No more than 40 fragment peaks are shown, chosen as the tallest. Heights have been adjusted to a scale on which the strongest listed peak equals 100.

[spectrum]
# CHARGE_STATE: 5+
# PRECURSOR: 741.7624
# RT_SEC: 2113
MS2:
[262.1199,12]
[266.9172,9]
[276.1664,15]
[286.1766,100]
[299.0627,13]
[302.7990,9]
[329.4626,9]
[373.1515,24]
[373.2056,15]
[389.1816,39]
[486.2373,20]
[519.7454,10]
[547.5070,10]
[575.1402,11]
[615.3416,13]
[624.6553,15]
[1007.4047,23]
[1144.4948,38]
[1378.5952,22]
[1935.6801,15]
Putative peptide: TLALTDTPYQIDIHAGGADLLFPHHENEAC(cam)QTR [60%]
Fragment annotation: 276.1664 y2; 286.1766 b3; 389.1816 int. PYQ; 615.3416 b6; 1007.4047 y8; 1144.4948 y9; 1378.5952 y11

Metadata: Recorded for this sample: organism: Helicobacter pylori. The protein sample was treated with trypsin for digestion.